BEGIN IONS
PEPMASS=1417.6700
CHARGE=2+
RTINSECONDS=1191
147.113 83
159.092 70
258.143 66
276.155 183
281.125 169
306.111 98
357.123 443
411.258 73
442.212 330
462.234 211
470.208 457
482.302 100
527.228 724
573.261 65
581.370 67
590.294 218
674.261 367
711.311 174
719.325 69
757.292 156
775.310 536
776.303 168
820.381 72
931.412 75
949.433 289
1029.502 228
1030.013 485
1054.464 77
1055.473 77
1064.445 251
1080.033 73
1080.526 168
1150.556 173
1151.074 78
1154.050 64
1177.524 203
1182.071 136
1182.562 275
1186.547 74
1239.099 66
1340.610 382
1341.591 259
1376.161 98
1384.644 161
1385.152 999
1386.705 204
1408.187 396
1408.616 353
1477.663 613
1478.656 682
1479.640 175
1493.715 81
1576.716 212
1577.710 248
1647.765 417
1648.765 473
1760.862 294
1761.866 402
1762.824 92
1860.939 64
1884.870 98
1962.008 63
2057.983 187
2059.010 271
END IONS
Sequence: Q[Deamidated]NMIGMTPTVIAVHYLDETEQWEK
Chance of being right: 90%
Other contenders: QN[Deamidated]MIGMTPTVIAVHYLDETEQWEK [5%]
The site of the modification is ambiguous.
Explained intensity: 56% | Protein match: Complement C3 (C3, P01024) | Residues: 1013-1036 | Organism: Homo sapiens | Neutral mass: 2833.325 Da
Identified fragments for the first candidate:
mz,ion
147.11,y1
159.09,imm. W
258.14,y2-H2O
276.16,y2
357.12,b3-H2O
411.26,internal-PTVI
462.23,y3
470.21,b4-H2O
527.23,b5-H2O
573.26,y4-NH3
590.29,y4
719.33,y5
820.38,y6
931.41,y7-H2O
949.43,y7
1029.50,y17^2
1030.01,y17^2 isotope
1064.45,y8
1080.03,y18^2
1080.53,y18^2 isotope
1177.52,y9
1340.61,y10
1477.66,y11
1478.66,y11 isotope
1576.72,y12
1577.71,y12 isotope
1647.77,y13
1648.77,y13 isotope
1760.86,y14
1761.87,y14 isotope
2057.98,y17

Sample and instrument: This one is from Homo sapiens. Experimental condition: material: serum. Fragment ions were generated by HCD.